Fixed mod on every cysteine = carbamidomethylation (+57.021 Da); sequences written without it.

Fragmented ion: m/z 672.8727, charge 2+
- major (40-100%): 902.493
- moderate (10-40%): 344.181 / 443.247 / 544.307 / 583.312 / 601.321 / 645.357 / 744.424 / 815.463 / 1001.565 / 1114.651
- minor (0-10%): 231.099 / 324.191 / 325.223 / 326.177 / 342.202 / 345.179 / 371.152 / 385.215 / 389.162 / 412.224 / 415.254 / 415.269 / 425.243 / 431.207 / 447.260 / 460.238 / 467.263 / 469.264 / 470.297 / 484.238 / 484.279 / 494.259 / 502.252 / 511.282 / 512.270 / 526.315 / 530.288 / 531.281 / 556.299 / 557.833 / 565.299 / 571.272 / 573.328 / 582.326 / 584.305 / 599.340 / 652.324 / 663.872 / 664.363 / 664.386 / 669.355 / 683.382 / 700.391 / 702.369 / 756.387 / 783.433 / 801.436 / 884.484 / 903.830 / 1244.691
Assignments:
447.260,y4
544.307,y5 +P
645.357,y6 +T
744.424,y7 +V
815.463,y8 +A
902.493,y9 +S
1001.565,y10 +V
1114.651,y11 +L
557.833,y11^2
231.099,b2 +TE
344.181,b3 +L
443.247,b4 +V
530.288,b5 +S
601.321,b6 +A
700.391,b7 +V
801.436,b8 +T
884.484,y9-18
326.177,b3-18
425.243,b4-18
512.270,b5-18
583.312,b6-18
783.433,b8-18
415.254,a4
573.328,a6
663.872,precursor-18^2
664.363,precursor-17^2
324.191,internal-ELV-18
342.202,internal-ELV
Peptide call: TELVSAVTPNVSK
Match confidence: 99%
Modified residues: none
Explained intensity: 88%
Backbone bonds with an ion: 8 of 12
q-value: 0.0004
Species: Pichia kluyveri
Observed mass: 1343.731 Da

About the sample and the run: Species in the dataset: Pichia kudriavzevii and Pichia kluyveri. The digest was prepared with trypsin. Acquisition was done on timsTOF Pro.